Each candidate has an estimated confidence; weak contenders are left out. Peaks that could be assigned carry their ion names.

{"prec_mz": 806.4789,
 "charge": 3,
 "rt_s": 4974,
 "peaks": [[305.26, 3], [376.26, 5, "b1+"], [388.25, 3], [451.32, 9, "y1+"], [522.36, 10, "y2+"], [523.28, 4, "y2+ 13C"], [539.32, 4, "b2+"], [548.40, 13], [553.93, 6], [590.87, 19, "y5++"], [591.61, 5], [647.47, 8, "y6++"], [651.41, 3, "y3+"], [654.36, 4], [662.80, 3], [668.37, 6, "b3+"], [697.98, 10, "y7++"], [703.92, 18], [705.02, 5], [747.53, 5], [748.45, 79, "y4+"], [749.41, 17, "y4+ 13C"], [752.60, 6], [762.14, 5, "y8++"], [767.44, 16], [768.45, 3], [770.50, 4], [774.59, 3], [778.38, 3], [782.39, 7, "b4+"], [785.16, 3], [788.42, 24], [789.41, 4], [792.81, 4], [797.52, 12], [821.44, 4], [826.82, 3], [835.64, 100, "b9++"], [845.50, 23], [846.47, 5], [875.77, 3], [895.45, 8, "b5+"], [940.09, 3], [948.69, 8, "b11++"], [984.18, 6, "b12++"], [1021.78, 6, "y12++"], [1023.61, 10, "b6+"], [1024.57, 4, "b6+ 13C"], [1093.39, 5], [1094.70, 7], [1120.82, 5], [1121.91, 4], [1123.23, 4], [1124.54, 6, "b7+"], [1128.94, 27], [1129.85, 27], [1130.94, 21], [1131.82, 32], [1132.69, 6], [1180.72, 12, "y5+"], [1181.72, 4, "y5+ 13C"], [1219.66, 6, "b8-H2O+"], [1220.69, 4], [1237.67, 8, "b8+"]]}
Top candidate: [+304.2071]-AYENLQTIK[+304.2071]PEAK[+304.2071], very high
PTMs: a TMTpro tag on the N-terminus, a TMTpro tag on K9 and a TMTpro tag on K13; Formula: C91[13C]21H184N20[15N]6O31; Monoisotopic mass: 2416.4147 Da; Mass error: +0.1 ppm; Share of listed intensity explained: 52%; Bond coverage: 12 of 12; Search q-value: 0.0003; Observed mass: 2416.415 Da

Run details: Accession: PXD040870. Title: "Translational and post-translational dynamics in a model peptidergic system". In terms of species, the sample is from Rattus norvegicus. Experimental condition: strain: Sprague Dawley; material: supraoptic nucleus (neuronal cell bodies); group: treatments mixed within TMT plex: control and 48 h water deprivation; fraction: 13. Proteins were proteolysed with trypsin. Measured on Orbitrap Fusion Lumos (CID). Low-resolution MS/MS; allow 0.5 m/z on fragment masses.